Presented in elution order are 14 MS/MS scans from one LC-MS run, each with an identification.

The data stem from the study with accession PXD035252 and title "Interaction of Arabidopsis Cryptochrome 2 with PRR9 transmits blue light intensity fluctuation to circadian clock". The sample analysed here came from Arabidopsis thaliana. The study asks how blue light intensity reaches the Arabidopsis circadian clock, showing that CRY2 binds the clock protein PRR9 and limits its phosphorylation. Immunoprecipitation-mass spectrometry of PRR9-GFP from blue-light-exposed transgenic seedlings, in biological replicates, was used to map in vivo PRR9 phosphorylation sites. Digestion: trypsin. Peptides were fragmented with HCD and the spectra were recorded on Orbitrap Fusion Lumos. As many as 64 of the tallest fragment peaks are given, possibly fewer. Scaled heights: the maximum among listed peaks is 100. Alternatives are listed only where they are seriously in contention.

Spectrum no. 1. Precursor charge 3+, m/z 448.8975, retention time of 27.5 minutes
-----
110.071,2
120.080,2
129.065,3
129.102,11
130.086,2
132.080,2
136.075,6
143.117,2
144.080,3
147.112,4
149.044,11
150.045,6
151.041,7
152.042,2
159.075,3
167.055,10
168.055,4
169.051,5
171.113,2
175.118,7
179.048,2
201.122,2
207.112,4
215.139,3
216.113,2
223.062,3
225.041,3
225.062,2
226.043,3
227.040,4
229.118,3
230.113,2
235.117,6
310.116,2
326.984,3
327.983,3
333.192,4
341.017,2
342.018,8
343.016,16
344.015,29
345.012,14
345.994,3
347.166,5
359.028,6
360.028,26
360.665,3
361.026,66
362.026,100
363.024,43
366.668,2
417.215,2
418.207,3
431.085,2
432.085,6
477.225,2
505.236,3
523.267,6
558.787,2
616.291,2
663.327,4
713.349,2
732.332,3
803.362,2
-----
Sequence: LDAPEDKKDWK
How sure: 90%
Chemical formula: C60H93N15O20
Bonds covered: 5 of 10
Peak assignments:
147.112  y1
333.192  y2
523.267  y8++
558.787  y9++
616.291  y10++
229.118  b2
129.102  y1-H2O
130.086  y1-NH3
201.122  a2

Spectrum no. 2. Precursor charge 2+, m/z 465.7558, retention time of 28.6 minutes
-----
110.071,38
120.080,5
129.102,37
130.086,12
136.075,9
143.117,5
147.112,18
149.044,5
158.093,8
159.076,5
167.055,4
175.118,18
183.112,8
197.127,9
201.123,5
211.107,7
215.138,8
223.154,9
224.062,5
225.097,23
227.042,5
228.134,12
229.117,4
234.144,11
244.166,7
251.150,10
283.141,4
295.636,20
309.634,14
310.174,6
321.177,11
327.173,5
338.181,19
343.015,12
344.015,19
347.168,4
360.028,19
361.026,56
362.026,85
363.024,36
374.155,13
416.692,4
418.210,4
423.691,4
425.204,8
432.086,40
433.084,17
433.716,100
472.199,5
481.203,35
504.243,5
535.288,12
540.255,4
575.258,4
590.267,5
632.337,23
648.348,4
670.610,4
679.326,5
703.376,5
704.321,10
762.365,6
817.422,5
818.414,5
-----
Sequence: INAPPQYK
How sure: 90%
Chemical formula: C43H67N11O12
Bonds covered: 6 of 7
Peak assignments:
147.112  y1
310.174  y2
535.288  y4
632.337  y5
703.376  y6
817.422  y7
228.134  b2
129.102  y1-H2O
130.086  y1-NH3
211.107  b2-NH3
136.075  immonium Y

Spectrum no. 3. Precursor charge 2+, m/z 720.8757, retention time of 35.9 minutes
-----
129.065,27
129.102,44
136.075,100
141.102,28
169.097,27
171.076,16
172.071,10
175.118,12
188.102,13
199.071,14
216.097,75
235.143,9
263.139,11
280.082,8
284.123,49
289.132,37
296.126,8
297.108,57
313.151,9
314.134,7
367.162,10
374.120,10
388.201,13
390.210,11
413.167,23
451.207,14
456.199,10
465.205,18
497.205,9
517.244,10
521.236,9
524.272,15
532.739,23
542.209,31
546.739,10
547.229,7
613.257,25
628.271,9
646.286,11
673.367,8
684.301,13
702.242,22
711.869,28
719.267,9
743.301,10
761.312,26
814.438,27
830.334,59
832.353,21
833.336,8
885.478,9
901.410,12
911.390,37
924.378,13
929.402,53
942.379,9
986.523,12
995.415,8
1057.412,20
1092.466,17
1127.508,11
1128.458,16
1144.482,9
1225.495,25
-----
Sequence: QPTQTAPLVDSQR
How sure: 90%
Chemical formula: C60H101N19O22
Bonds covered: 5 of 12
Peak assignments:
175.118  y1
390.210  y3
814.438  y7
885.478  y8
986.523  y9
711.869  parent-H2O++
Likely also present: TNPADEEC[Carbamidomethyl]KVYD, charge 2, m/z 720.80; its peaks: b2 216.097, y2 297.108, b3 313.151, y4 524.272, y5 684.301, y7 942.379, y8 1057.412, y10 1225.495

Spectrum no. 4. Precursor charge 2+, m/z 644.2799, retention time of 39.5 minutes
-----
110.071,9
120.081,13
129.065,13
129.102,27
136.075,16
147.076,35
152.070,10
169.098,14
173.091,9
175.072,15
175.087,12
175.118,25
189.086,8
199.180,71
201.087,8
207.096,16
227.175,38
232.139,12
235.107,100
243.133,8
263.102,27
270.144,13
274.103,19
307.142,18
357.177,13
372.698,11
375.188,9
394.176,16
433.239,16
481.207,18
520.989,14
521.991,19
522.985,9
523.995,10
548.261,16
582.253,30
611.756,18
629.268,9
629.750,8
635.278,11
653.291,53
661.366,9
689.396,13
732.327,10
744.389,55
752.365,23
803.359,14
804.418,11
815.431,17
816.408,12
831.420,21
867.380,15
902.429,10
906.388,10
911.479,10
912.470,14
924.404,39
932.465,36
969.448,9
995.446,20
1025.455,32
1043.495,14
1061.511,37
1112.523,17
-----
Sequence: DFTGDVATSSC[Carbamidomethyl]K
How sure: 99%
Chemical formula: C52H82N14O22S
Bonds covered: 9 of 11
Peak assignments:
307.142  y2
394.176  y3
481.207  y4
582.253  y5
653.291  y6
752.365  y7
867.380  y8
924.404  y9
1025.455  y10
263.102  b2
129.102  y1-H2O
906.388  y9-H2O
235.107  a2
274.103  internal TGD
120.081  immonium F
Likely also present: LLETSPVDSQAK, charge 2, m/z 644.34; its peaks: b2 227.175, y4 433.239, y7 744.389, y8 831.420, y9 932.465, y10 1061.511

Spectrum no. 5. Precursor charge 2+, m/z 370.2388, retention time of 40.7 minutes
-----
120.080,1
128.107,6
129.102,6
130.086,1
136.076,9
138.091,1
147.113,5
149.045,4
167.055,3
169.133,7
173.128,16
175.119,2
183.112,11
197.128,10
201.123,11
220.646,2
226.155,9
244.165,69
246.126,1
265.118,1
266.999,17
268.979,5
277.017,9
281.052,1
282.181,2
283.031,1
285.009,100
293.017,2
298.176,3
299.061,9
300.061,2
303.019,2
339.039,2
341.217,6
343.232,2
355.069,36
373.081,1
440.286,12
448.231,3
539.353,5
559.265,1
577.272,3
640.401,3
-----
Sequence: VTVPVPK
How sure: 99%
Chemical formula: C35H62N8O9
Bonds covered: 6 of 6
Peak assignments:
147.113  y1
244.165  y2
343.232  y3
440.286  y4
220.646  y4++
539.353  y5
640.401  y6
201.123  b2
129.102  y1-H2O
130.086  y1-NH3
226.155  y2-H2O
183.112  b2-H2O
282.181  b3-H2O
173.128  a2
298.176  internal TVP

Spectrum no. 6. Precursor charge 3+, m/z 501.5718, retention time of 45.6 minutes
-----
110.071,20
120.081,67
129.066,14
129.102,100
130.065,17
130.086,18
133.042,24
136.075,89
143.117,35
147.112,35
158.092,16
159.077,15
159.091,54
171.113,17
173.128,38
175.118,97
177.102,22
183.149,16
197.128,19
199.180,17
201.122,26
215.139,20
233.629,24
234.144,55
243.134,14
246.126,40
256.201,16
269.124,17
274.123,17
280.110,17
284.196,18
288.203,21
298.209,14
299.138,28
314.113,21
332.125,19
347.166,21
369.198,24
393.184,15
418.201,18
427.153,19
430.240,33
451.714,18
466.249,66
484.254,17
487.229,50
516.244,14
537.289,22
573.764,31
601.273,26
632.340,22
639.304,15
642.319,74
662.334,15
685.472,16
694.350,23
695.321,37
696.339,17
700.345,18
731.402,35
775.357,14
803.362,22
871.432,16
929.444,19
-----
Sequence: LGWDC[Carbamidomethyl]TKPDGTPR
How sure: 99%
Chemical formula: C64H99N19O21S
Bonds covered: 7 of 12
Peak assignments:
175.118  y1
430.240  y4
642.319  y6
516.244  y9++
573.764  y10++
695.321  y12++
171.113  b2
158.092  y1-NH3
143.117  a2
487.229  internal C[Carbamidomethyl]TKP
133.042  immonium C(cam)
159.091  immonium W

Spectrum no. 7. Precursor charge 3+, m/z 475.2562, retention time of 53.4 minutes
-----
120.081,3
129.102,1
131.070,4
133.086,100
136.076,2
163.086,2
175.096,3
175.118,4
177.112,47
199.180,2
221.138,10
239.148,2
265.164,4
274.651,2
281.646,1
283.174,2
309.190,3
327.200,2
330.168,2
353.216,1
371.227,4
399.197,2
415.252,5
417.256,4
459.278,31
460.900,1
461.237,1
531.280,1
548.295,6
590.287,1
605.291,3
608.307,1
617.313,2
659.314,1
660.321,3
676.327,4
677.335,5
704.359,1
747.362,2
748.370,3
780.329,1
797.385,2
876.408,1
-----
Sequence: ILEGTLHEDLQR
How sure: 90%
Chemical formula: C61H102N18O21
Bonds covered: 4 of 11
Peak assignments:
175.118  y1
531.280  y4
660.321  y5
797.385  y6
399.197  y6++
590.287  y10-H2O++
199.180  a2

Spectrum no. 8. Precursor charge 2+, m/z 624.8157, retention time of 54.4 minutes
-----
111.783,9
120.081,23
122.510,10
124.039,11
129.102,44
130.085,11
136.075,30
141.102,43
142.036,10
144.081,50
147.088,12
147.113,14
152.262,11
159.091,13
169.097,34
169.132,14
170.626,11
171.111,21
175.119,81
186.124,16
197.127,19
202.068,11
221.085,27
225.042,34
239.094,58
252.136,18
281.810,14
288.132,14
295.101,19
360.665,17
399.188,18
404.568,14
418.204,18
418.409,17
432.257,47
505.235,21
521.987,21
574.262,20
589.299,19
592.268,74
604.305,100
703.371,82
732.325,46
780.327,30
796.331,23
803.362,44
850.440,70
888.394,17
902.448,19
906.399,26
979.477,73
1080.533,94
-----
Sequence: APTEFVGDVSAR
How sure: 99%
Chemical formula: C54H85N15O19
Bonds covered: 8 of 11
Organism: Arabidopsis thaliana
Peak assignments:
175.119  y1
432.257  y4
604.305  y6
703.371  y7
850.440  y8
979.477  y9
1080.533  y10
589.299  y11++
169.097  b2
399.188  b4
252.136  b3-H2O
141.102  a2
120.081  immonium F

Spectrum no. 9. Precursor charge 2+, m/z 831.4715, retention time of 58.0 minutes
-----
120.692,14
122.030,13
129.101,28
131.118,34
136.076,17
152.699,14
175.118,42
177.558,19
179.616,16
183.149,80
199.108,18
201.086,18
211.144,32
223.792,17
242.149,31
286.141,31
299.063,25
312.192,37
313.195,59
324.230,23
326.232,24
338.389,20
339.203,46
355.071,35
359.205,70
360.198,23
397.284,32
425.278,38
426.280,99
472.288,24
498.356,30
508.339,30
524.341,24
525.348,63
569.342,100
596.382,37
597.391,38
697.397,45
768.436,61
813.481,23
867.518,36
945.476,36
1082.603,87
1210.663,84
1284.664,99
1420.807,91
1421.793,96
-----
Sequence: LQPIQSQVAQPLPSR
How sure: 99%
Chemical formula: C73H124N22O22
Bonds covered: 11 of 14
Peak assignments:
175.118  y1
359.205  y3
472.288  y4
569.342  y5
697.397  y6
768.436  y7
867.518  y8
1082.603  y10
1210.663  y11
1420.807  y13
242.149  b2
339.203  b3

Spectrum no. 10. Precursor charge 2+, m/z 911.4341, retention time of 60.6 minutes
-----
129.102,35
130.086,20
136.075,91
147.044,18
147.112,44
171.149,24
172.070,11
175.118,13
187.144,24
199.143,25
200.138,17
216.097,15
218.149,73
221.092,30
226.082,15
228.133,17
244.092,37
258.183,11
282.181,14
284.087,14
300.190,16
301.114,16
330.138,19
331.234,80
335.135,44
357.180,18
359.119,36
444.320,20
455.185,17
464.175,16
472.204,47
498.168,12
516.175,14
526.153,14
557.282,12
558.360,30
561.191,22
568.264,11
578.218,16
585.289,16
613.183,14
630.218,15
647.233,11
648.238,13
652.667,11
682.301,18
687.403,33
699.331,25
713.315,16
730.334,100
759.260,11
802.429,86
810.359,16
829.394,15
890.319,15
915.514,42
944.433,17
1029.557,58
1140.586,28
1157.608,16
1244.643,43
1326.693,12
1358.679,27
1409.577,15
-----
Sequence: YGNENSQNIDENILAK
How sure: 99%
Chemical formula: C76H120N22O30
Bonds covered: 14 of 15
Organism: Arabidopsis thaliana
Peak assignments:
147.112  y1
218.149  y2
331.234  y3
444.320  y4
558.360  y5
687.403  y6
802.429  y7
915.514  y8
1029.557  y9
1157.608  y10
1244.643  y11
1358.679  y12
221.092  b2
335.135  b3
464.175  b4
578.218  b5
129.102  y1-H2O
130.086  y1-NH3
200.138  y2-H2O
1140.586  y10-NH3
561.191  b5-NH3
647.233  b6-H2O
890.319  b8-NH3
172.070  internal GN
216.097  internal SQ
226.082  internal NE-H2O
228.133  internal NI
244.092  internal NE
301.114  internal GNE
330.138  internal NSQ
359.119  internal DEN
472.204  internal NIDE
136.075  immonium Y

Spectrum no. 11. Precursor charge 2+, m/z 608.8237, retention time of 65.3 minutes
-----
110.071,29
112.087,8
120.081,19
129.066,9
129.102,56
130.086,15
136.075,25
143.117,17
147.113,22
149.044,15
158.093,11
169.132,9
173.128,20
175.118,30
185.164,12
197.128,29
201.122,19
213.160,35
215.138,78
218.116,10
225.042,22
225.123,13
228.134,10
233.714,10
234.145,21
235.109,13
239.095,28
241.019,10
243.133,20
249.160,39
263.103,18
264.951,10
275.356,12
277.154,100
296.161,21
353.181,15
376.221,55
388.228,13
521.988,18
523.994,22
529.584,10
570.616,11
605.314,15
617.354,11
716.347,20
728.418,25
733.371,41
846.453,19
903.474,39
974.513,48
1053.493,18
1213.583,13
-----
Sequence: ELAGLQEELSK
How sure: 99%
Chemical formula: C52H89N13O20
Bonds covered: 7 of 10
Peak assignments:
147.113  y1
234.145  y2
605.314  y5
733.371  y6
846.453  y7
903.474  y8
974.513  y9
243.133  b2
129.102  y1-H2O
130.086  y1-NH3
716.347  y6-NH3
225.123  b2-H2O
296.161  b3-H2O
353.181  b4-H2O
215.138  a2

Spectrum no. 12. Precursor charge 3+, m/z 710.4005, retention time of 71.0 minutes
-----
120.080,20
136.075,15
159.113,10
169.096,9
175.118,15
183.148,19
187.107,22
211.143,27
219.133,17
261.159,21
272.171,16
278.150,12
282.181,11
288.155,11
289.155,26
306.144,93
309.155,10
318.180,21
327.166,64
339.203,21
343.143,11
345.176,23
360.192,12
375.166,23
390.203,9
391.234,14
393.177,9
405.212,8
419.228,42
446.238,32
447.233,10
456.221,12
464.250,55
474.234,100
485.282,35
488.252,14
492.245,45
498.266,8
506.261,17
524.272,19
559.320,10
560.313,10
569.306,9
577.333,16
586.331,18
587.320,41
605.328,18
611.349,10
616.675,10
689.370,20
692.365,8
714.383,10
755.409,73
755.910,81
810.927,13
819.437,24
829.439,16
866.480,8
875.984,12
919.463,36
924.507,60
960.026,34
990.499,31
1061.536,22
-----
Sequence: LPAPLQPVESSGNRIPLGQR
How sure: 90%
Chemical formula: C93H157N29O28
Bonds covered: 6 of 19
Peak assignments:
175.118  y1
755.409  y14++
819.437  y15++
875.984  y16++
924.507  y17++
616.675  y17+++
960.026  y18++
211.143  b2
282.181  b3
810.927  y15-NH3++
183.148  a2
755.910  y14++ M+1

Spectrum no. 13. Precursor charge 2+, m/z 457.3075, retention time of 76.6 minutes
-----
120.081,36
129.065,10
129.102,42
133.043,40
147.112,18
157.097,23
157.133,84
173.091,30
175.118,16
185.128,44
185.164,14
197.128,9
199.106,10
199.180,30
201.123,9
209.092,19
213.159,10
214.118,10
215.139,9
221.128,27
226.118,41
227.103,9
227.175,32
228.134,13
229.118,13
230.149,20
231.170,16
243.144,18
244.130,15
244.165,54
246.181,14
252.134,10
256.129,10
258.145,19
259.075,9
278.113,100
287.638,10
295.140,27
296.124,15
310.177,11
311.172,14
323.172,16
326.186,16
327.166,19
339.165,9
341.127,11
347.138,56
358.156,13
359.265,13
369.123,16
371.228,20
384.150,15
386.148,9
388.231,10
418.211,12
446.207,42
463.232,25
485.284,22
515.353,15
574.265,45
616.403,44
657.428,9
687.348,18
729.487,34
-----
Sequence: ALLTGVLVK
How sure: 99%
Chemical formula: C43H80N10O11
Bonds covered: 6 of 8
Peak assignments:
147.112  y1
246.181  y2
359.265  y3
515.353  y5
616.403  y6
729.487  y7
185.128  b2
129.102  y1-H2O
157.133  a2

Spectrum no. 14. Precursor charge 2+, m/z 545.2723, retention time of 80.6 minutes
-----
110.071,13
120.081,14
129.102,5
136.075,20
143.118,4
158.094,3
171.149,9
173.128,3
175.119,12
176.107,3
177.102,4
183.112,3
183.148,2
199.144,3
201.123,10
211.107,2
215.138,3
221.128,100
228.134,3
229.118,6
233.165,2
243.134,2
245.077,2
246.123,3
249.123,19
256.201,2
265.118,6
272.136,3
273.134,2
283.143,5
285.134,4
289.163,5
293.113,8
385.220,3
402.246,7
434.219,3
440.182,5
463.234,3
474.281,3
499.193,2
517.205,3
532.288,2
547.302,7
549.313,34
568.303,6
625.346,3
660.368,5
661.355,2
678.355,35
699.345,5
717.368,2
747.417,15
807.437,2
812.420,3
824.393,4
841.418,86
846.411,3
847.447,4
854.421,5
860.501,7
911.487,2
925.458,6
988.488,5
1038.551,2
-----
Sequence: TFYEFLNR
How sure: 99%
Chemical formula: C52H72N12O14
Bonds covered: 7 of 7
Peak assignments:
175.119  y1
289.163  y2
402.246  y3
549.313  y4
678.355  y5
841.418  y6
988.488  y7
249.123  b2
158.094  y1-NH3
272.136  y2-NH3
385.220  y3-NH3
532.288  y4-NH3
824.393  y6-NH3
221.128  a2
228.134  internal LN
265.118  internal YE-CO
293.113  internal YE
440.182  internal FYE
120.081  immonium F
136.075  immonium Y